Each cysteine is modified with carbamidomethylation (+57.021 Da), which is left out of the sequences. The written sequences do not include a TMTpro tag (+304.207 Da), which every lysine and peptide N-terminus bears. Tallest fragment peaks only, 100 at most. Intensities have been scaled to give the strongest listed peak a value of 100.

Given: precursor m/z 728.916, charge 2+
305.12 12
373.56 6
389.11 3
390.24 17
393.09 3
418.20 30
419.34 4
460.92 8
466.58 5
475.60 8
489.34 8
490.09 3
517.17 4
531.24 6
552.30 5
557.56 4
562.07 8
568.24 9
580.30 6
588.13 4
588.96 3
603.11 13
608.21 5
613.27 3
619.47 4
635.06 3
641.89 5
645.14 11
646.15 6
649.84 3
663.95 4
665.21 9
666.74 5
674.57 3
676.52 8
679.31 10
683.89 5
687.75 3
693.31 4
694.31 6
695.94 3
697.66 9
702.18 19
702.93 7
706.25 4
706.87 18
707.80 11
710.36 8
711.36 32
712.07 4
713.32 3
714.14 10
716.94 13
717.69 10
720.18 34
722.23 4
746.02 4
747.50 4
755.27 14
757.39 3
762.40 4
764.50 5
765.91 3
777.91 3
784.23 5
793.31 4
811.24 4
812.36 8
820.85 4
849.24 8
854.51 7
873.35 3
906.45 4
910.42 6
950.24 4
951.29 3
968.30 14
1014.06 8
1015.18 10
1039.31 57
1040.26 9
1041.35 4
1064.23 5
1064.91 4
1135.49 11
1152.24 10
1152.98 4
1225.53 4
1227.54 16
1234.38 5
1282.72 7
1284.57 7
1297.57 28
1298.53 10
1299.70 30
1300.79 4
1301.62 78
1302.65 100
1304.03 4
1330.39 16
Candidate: IANVFTNAFR [0.99]
Mods: only the fixed ones | Formula: C61[13C]7H106N16[15N]2O17 | Monoisotopic mass: 1455.8159 Da | Backbone bonds with an ion: 7 of 9 | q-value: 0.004 | Protein: Myeloperoxidase (MPO, P05164) | Neutral mass: 1455.817 Da
Peak assignments: 305.12: y2-NH3 or y5++; 390.24: a1; 393.09: y3; 418.20: b1; 419.34: b1 isotope; 490.09: y4-NH3; 603.11: b3; 608.21: y5; 702.18: b4; 755.27: y6; 849.24: b5; 968.30: y8; 1039.31: y9; 1040.26: y9 isotope; 1135.49: b8

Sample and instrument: The biological material was derived from Homo sapiens. Proteins were digested with trypsin. These are CID spectra acquired on Orbitrap Fusion Lumos. MS2 resolution: low (0.5 m/z tolerance).